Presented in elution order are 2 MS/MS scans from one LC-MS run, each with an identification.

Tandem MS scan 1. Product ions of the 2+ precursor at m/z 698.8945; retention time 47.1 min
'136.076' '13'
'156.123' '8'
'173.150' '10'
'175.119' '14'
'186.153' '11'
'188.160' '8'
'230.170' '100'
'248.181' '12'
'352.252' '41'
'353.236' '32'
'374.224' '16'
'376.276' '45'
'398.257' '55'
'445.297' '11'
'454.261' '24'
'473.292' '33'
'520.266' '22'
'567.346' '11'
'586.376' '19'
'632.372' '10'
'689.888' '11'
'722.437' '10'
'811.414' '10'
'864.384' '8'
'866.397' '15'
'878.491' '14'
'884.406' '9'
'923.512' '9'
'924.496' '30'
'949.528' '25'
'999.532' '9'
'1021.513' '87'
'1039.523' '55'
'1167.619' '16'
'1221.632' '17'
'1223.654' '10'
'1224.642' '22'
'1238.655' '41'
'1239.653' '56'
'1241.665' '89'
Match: [TMT6plex]-GSVLPNSDK[TMT6plex] with a sodium ion in place of a proton (+21.982 Da) (unlocalised)
Conf.: 90%
Runners-up: none
Peak labels:
m/z 376.28: y1
m/z 811.41: y5
m/z 924.50: y6
m/z 374.22: b2
m/z 473.29: b3
m/z 586.38: b4
m/z 1021.51: b8
m/z 445.30: a3
m/z 689.89: prec-H2O 2+
m/z 230.17: intact tag

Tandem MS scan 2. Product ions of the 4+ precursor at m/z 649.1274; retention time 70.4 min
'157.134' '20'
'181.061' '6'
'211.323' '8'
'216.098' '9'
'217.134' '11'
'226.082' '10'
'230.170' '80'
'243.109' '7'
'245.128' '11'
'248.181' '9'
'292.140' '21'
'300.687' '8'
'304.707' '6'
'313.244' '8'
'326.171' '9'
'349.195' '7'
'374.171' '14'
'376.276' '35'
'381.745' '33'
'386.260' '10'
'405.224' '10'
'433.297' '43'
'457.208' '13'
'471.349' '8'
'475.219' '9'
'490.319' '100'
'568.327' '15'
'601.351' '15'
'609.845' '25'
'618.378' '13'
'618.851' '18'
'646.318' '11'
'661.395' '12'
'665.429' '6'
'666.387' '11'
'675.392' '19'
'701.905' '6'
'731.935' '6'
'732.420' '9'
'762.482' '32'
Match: ALPGHLK[TMT6plex]PFETLLSQNQGGK[TMT6plex]
Conf.: 90%
Runners-up: none
Peak labels:
m/z 376.28: y1
m/z 433.30: y2
m/z 490.32: y3
m/z 618.38: y4
m/z 732.42: y5
m/z 601.35: y4-NH3
m/z 701.91: b11-H2O 2+
m/z 157.13: a2
m/z 243.11: int(QGG)
m/z 292.14: int(PGH)
m/z 374.17: int(PFE)
m/z 405.22: int(LPGH)
m/z 475.22: int(PFET)
m/z 665.43: int(GHLK[TMT6plex])
m/z 762.48: int(PGHLK[TMT6plex])
m/z 230.17: intact tag

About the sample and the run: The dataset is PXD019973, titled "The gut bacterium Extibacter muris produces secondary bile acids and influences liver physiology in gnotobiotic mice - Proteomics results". The sample is from Mus musculus. Liver lysed in urea/CHAPS buffer, desalted, TMT-10-plex labelled; nano-UPLC (C18, 150 min gradient) on Q Exactive HF; search against mouse UniProt in ProteomeDiscoverer 2.2. Experimental condition: material: liver. Digest: trypsin. Acquisition was done on Q Exactive HF.